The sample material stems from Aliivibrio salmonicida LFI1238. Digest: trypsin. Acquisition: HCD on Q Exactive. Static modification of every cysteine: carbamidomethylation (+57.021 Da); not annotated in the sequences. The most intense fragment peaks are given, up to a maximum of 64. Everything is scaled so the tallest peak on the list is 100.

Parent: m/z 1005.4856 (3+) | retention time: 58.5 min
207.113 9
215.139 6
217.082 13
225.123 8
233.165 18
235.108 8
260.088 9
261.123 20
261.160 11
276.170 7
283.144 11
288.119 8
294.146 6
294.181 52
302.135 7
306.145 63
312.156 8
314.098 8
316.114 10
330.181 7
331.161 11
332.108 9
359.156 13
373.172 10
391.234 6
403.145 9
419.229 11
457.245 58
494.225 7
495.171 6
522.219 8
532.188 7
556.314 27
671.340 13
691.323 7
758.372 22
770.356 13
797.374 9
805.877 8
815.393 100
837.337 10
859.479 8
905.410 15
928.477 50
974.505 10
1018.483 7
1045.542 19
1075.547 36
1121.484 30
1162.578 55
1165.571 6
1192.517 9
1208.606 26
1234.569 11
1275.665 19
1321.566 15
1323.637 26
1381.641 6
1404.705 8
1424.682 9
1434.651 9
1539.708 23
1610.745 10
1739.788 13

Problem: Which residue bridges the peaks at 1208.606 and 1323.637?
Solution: gap=115.031; residue=aspartate (D); residue mass=115.027

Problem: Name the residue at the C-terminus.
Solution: Lysine, K.

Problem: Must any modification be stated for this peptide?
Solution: Nope.

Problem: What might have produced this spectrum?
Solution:
1. SAFLGNIRDAYDTDAELSFLGSDVYFK [0.99]

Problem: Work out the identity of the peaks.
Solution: 294.181: y2 +FK; 457.245: y3 +Y; 556.314: y4 +V; 671.340: y5 +D; 758.372: y6 +S; 815.393: y7 +G; 928.477: y8 +L; 1075.547: y9 +F; 1162.578: y10 +S; 1275.665: y11 +L; 1404.705: y12 +E; 306.145: b3 +SAF; 419.229: b4 +L; 859.479: b8; 974.505: b9 +D; 1045.542: b10 +A; 1208.606: b11 +Y; 1323.637: b12 +D; 1424.682: b13 +T; 1539.708: b14 +D; 770.356: b14²⁺; 1610.745: b15 +A; 805.877: b15²⁺; 1739.788: b16 +E; 276.170: y2-H2O; 391.234: a4; 207.113: internal AY-CO; 217.082: internal DT; 233.165: internal FL-CO; 235.108: internal AY; 260.088: internal GSD; 261.160: internal FL; 288.119: internal TDA; 302.135: internal SDV; 314.098: internal DTD-H2O; 316.114: internal DAE; 332.108: internal DTD; 359.156: internal GSDV; 373.172: internal LGSD; 403.145: internal DTDA; 495.171: internal YDTD

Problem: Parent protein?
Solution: 6-phosphogluconate dehydrogenase, decarboxylating (gnd, B6ERV5), residues 368 to 394.

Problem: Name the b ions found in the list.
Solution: b3, b4, b8, b9, b10, b11, b12, b13, b14, b15 and b16.

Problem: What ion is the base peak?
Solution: For m/z 815.393, the assignment is y7: the last 7 residues (GSDVYFK), charge 1+.